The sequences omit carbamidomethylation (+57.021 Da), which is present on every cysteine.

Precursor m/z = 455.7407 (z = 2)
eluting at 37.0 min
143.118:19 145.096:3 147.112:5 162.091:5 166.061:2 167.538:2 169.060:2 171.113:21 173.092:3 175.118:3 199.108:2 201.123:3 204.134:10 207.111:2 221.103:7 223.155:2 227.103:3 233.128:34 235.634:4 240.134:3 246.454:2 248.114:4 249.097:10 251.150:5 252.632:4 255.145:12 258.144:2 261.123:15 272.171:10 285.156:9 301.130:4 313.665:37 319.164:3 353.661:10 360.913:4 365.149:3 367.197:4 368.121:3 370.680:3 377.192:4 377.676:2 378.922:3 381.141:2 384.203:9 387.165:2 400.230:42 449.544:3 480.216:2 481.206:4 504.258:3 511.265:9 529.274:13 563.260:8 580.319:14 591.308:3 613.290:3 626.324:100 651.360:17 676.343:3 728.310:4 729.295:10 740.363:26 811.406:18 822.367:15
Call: VANPEGAPR
Estimated probability: 99%
Alternative assignments: nothing close
Modified residues: none
Chemical formula: C38H63N13O13
Theoretical neutral mass: 909.4668 Da
Precursor error: +0.0 ppm
Fragment annotation: y6 626.32, y4 400.23, y6++ 313.67, y7 740.36, b2 171.11, a2 143.12, y8 811.41, y5 529.27, y2-NH3 255.15, y2 272.17, b3 285.16, y5-H2O 511.27, int PE 227.10, y1 175.12, int PE-CO 199.11

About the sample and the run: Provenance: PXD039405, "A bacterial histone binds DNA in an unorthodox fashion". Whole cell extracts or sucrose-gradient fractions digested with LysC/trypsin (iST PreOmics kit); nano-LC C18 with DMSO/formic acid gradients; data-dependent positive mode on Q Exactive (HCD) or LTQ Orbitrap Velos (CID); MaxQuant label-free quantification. Proteins were subjected to digestion with trypsin. Note that fragmentation was by HCD.